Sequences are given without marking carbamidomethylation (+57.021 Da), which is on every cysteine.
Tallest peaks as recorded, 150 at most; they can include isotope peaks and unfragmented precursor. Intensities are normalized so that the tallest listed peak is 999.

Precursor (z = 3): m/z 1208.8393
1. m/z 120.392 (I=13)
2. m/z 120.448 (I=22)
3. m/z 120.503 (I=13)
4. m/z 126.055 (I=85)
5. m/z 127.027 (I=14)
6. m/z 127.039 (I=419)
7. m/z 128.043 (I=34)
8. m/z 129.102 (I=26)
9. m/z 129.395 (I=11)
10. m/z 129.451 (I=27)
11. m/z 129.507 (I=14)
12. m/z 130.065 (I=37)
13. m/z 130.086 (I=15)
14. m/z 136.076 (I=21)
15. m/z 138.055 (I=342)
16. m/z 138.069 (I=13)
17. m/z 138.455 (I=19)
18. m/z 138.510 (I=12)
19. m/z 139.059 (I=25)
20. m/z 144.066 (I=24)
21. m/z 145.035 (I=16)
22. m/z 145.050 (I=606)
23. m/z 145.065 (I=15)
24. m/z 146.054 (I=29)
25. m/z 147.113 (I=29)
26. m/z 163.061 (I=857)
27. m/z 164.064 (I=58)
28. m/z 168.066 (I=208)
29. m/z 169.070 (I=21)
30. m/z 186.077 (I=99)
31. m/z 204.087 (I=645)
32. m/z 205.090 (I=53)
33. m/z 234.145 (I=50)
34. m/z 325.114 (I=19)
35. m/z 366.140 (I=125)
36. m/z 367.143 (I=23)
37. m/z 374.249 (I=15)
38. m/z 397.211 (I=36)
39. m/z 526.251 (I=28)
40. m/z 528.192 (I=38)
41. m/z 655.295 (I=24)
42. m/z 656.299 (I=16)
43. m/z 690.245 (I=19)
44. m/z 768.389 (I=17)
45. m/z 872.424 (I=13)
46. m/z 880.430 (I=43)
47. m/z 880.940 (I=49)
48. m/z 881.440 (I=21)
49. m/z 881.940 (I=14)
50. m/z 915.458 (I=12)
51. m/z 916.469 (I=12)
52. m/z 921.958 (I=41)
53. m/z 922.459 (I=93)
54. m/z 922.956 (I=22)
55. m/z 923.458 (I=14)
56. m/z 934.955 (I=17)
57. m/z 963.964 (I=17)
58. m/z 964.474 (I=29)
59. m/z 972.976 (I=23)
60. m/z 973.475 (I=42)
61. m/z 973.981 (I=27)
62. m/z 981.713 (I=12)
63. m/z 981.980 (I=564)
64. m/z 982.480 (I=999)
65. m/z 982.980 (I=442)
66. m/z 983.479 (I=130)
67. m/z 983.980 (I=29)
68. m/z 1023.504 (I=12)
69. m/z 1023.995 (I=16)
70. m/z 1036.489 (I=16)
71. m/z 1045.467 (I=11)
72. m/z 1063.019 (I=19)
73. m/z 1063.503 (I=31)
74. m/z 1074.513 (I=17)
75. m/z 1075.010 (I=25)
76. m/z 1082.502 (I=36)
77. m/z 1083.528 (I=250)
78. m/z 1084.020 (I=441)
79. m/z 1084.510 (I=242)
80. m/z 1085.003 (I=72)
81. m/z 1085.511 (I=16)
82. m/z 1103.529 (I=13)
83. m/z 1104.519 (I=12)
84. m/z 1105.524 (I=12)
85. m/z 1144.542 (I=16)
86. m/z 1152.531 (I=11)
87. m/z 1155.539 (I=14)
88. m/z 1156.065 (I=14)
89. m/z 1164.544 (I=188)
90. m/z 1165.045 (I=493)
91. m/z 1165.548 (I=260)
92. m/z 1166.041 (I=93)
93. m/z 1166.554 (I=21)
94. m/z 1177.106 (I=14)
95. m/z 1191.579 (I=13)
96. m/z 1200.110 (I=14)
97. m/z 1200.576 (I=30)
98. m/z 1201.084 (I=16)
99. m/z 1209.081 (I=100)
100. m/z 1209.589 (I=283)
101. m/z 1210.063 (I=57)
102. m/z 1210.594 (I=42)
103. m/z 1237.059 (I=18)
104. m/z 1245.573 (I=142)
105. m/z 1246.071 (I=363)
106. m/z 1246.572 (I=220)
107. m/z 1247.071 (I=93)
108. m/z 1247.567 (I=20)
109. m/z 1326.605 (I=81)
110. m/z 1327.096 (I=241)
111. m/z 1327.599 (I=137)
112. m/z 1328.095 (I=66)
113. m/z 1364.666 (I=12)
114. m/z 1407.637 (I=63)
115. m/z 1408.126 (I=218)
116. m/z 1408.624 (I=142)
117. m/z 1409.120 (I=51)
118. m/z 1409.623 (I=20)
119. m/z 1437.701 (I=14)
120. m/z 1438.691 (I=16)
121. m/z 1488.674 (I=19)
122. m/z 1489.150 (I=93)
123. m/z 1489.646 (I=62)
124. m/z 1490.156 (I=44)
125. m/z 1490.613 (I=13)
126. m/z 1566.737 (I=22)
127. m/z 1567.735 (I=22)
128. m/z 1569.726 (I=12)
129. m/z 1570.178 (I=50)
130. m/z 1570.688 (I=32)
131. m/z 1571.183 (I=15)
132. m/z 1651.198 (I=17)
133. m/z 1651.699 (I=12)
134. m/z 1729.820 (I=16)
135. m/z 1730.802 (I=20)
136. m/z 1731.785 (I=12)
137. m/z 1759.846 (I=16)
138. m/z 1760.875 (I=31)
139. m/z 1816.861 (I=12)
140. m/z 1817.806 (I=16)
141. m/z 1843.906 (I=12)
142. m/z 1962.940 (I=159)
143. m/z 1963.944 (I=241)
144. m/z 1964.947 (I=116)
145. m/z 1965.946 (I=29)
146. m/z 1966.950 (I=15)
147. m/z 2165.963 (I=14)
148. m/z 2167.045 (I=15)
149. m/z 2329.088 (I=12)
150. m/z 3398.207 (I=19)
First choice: SRLWN(HexNAc2Hex9)STFLEEYSK
Estimated probability: 0.90
Explained intensity: 56%; Backbone bonds with an ion: 8 of 13; Protein: Integrin alpha-6 (ITGA6, P23229); Species: Homo sapiens; Precursor neutral mass: 3623.496 Da; Order not fixed by the main ion series: S1-N5, S6-T7
Peak identities: 129.102: y1-H2O, 130.086: y1-NH3, 136.076: Imm-Y, 138.055: HexNAc fragment oxonium, 144.066: HexNAc fragment oxonium, 147.113: y1, 168.066: HexNAc-2H2O oxonium, 169.070: HexNAc-2H2O oxonium 13C, 186.077: HexNAc-H2O oxonium, 204.087: HexNAc oxonium, 205.090: HexNAc oxonium 13C, 234.145: y2, 366.140: HexHexNAc oxonium, 367.143: HexHexNAc oxonium 13C, 397.211: y3, 526.251: y4, 528.192: Hex2HexNAc oxonium, 655.295: y5, 656.299: y5 13C, 768.389: y6, 880.430: Y0++, 915.458: y7, 916.469: y7 13C, 981.980: Y1++, 982.480: Y1++ 13C, 982.980: Y1++ 13C2, 983.479: Y1++ 13C3, 1083.528: Y2++, 1103.529: y9, 1164.544: Y3++, 1165.045: Y3++ 13C, 1165.548: Y3++ 13C2, 1166.041: Y3++ 13C3, 1245.573: Y4++, 1246.071: Y4++ 13C, 1246.572: Y4++ 13C2, 1247.071: Y4++ 13C3, 1326.605: Y5++, 1327.096: Y5++ 13C, 1327.599: Y5++ 13C2, 1328.095: Y5++ 13C3, 1962.940: Y1, 1963.944: Y1 13C, 1964.947: Y1 13C2, 1965.946: Y1 13C3

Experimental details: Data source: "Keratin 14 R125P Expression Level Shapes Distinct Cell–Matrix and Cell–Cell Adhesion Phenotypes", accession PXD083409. Material from Homo sapiens was analysed. Sample details: material: integrin adhesion complexes from keratinocytes; time: 72 h culture; extract: DTBP-crosslinked integrin adhesion complex isolation, in-gel trypsin digestion. Enzyme used for proteolysis: trypsin. Which instrument? Q Exactive HF.